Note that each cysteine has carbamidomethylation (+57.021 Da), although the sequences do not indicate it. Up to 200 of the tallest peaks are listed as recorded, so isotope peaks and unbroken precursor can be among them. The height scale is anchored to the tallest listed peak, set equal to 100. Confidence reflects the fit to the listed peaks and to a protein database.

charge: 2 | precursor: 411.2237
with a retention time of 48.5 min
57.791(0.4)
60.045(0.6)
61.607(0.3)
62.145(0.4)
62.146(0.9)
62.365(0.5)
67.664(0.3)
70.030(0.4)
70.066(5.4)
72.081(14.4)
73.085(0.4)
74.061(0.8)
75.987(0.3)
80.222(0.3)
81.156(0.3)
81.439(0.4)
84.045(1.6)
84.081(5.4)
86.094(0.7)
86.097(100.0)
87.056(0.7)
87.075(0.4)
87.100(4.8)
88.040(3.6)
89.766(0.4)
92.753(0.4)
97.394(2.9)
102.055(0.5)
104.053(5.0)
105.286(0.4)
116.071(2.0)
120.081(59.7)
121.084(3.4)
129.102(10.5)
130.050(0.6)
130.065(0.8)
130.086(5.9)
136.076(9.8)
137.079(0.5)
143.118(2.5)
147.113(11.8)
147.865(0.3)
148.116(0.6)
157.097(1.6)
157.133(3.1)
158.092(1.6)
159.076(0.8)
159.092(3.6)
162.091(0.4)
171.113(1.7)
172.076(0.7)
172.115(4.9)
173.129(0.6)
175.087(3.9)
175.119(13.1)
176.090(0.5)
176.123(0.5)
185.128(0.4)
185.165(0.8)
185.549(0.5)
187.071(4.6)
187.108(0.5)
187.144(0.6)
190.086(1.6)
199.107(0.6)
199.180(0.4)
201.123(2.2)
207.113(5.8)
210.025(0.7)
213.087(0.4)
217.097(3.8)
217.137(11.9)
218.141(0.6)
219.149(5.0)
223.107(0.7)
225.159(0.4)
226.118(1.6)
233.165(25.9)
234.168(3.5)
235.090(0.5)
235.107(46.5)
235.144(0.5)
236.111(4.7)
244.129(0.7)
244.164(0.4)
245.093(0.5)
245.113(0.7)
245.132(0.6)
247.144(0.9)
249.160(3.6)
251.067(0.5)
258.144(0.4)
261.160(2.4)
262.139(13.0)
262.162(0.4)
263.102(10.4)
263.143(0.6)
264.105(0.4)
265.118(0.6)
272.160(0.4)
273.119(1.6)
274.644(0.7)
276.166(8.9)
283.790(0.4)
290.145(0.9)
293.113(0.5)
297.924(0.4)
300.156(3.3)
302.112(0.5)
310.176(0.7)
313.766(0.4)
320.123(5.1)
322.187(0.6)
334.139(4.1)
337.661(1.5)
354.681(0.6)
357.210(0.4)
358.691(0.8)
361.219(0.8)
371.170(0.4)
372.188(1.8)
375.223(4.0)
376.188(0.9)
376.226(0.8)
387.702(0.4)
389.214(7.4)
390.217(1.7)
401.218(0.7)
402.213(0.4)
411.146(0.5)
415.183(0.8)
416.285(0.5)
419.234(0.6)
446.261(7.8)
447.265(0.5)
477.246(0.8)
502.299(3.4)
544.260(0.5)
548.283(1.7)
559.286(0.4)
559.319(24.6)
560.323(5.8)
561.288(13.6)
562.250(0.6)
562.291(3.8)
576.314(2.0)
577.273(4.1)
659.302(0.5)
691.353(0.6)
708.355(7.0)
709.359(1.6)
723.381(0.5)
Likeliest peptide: LFDALDK 99%
Share of listed intensity explained: 63% | Cleavages seen: 6 of 6 | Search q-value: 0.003 | Protein's organism: Porites lobata | Measured neutral mass: 820.433 Da | Order not fixed by the main ion series: none
Fragment annotation: {"86.097": "immonium L/I", "120.081": "immonium F", "235.107": "int(FD-CO)", "233.165": "a2+", "561.288": "y5+", "262.139": "y2+", "147.113": "y1+", "129.102": "y1-H2O+", "263.102": "int(FD)", "446.261": "y4+", "708.355": "y6+", "130.086": "y1-NH3+", "84.081": "immonium K-NH3", "87.100": "immonium L/I isotope", "236.111": "int(FD-CO) isotope", "187.071": "int(DA)", "334.139": "int(FDA)", "375.223": "y3+", "562.291": "y5+ isotope", "88.040": "immonium D", "234.168": "a2+ isotope", "121.084": "immonium F isotope", "300.156": "int(DAL)", "157.133": "int(AL-CO)", "261.160": "b2+", "709.359": "y6+ isotope", "376.188": "b3+", "376.226": "y3+ isotope", "159.076": "int(DA-CO)", "415.183": "int(DALD)", "245.113": "y2-NH3+", "244.129": "y2-H2O+", "354.681": "y6++", "263.143": "y2+ isotope", "148.116": "y1+ isotope", "447.265": "y4+ isotope", "544.260": "y5-NH3+", "185.128": "int(AL)", "262.162": "b2+ isotope", "264.105": "int(FD) isotope", "357.210": "y3-H2O+"}

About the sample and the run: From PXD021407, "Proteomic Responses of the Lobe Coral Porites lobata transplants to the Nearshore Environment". The sample analysed here came from Porites lobata. The sample: material: coral fragment; extract: host S9 post-mitochondrial protein fraction, tryptic digest. For digestion, trypsin was used. Instrument: Q Exactive, HCD.